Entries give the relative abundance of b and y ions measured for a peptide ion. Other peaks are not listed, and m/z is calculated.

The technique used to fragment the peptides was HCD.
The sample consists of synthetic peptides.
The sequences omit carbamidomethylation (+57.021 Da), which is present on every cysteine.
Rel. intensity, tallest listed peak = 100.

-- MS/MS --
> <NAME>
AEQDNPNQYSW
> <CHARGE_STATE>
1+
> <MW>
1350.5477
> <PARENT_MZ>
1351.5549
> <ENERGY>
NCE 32
mass/charge  RA [%]  Annotation
794.347  100  y6
558.215  54  b5
897.370  39  b8
769.311  30  b7
292.129  29  y2
655.268  24  b6
1060.433  19  b9
444.173  17  b4
329.146  14  b3
583.251  11  y4
455.193  11  y3
201.087  10  b2
697.294  9  y5
205.097  7  y1

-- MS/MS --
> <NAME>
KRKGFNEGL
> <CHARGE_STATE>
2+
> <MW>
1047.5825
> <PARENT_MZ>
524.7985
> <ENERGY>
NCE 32
mass/charge  RA [%]  Annotation
459.251  100  b8²⁺
430.741  95  b7²⁺
731.431  41  b6
132.102  25  y1
189.123  24  y2
860.474  20  b7
617.388  18  b5
366.219  15  b6²⁺
917.495  13  b8
285.203  12  b2
764.394  11  y7
470.320  11  b4
920.495  9  y8
413.298  8  b3

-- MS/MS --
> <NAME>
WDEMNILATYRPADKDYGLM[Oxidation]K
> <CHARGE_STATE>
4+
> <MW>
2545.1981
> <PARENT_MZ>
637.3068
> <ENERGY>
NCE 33
mass/charge  RA [%]  Annotation
822.906  100  y14²⁺
879.448  68  y15²⁺
787.380  49  y20³⁺
787.388  49  y13²⁺
627.317  30  y5
302.114  26  b2
294.148  23  y2
870.439  19  y7
464.254  18  y4
993.012  17  y17²⁺
431.156  16  b3
736.864  15  y12²⁺
147.113  15  y1
562.197  15  b4
742.344  13  y6
676.240  13  b5
935.990  12  y16²⁺
586.635  10  y15³⁺
548.940  6  y14³⁺
435.723  5  y7²⁺
407.232  5  y3
662.344  5  y17³⁺
655.332  5  y11²⁺
1153.556  4  y10
1058.532  4  y18²⁺
985.466  4  y8
525.261  3  y13³⁺
577.282  3  y10²⁺
314.162  3  y5²⁺
493.237  3  y8²⁺

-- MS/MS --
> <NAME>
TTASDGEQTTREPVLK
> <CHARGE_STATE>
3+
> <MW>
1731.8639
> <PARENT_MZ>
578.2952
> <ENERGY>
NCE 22
mass/charge  RA [%]  Annotation
765.892  100  y14²⁺
730.373  28  y13²⁺
203.103  26  b2
686.857  8  y12²⁺
629.344  6  y11²⁺
816.415  6  y15²⁺
274.140  1  b3
361.172  1  b4
476.199  1  b5
536.311  1  y9²⁺
600.833  1  y10²⁺
456.318  1  y4
147.113  1  y1
260.197  1  y2
639.284  1  b12²⁺
472.282  1  y8²⁺
737.344  1  b14²⁺
421.758  1  y7²⁺

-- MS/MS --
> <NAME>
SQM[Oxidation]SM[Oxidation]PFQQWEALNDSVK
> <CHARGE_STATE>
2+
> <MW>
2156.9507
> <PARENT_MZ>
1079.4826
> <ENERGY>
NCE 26
mass/charge  RA [%]  Annotation
1561.765  100  y13
1061.526  35  y9
597.201  27  b5
746.404  23  y7
562.283  21  y5
875.447  21  y8
1189.585  19  y10
971.937  13  y16²⁺
363.133  13  b3
675.367  12  y6
1317.643  11  y11
216.098  9  b2
448.240  9  y4
450.165  8  b4
333.213  8  y3
147.113  8  y1
1097.439  7  b9
854.904  6  y14²⁺
969.380  6  b8
1795.832  6  y15
1412.561  5  b11
781.386  4  y13²⁺

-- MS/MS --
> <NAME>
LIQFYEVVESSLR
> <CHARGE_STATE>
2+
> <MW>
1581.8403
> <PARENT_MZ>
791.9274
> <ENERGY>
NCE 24
mass/charge  RA [%]  Annotation
1228.621  100  y10
1081.552  99  y9
355.234  82  b3
918.489  80  y8
690.378  76  y6
789.446  59  y7
591.310  52  y5
1356.679  47  y11
678.843  47  y11²⁺
227.175  38  b2
462.267  32  y4
502.302  26  b4
665.366  14  b5
794.408  13  b6
375.235  13  y3
893.477  13  b7
992.545  7  b8
175.119  6  y1
735.385  5  y12²⁺
288.203  4  y2
1121.588  3  b9
541.280  2  y9²⁺
1208.620  2  b10
1469.763  1  y12
614.814  1  y10²⁺

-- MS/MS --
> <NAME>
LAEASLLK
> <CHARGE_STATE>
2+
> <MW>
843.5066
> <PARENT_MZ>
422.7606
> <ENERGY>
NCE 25
mass/charge  RA [%]  Annotation
660.393  100  y6
731.430  69  y7
185.128  48  b2
531.350  18  y5
147.113  7  y1
260.197  7  y2
460.313  6  y4
314.171  4  b3
585.324  3  b6
373.281  2  y3
366.219  1  y7²⁺
330.700  1  y6²⁺
385.208  1  b4